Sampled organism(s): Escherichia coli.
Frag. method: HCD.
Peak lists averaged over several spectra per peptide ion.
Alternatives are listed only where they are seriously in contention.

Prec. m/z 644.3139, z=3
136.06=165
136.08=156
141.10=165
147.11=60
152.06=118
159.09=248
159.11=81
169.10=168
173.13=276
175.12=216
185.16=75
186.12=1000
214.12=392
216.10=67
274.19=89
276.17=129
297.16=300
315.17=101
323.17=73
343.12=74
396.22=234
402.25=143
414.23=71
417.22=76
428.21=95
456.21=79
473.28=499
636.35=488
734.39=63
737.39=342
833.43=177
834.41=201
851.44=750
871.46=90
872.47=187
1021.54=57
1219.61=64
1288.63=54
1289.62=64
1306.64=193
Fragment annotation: 175.12 (y1); 274.19 (y2); 402.25 (y3); 473.28 (y4); 636.35 (y5); 737.39 (y6); 851.44 (y7); 1021.54 (y9); 214.12 (b2); 315.17 (b3); 414.23 (b4); 833.43 (y7-18); 834.41 (y7-17); 417.22 (y7-18^2+); 1219.61 (y11-98); 1306.64 (y12-98); 297.16 (b3-18); 396.22 (b4-18); 186.12 (a2); 216.10 (internal-NT); 136.08 (Imm-Y)
Best match: NVTVISES(+79.97)GINTYAQVR
Certainty: moderate, 75%
Other possibilities: NVTVIS(+79.97)ESGINTYAQVR (very low, 25%)
The doubt is over which residue is modified.
Organism: Escherichia coli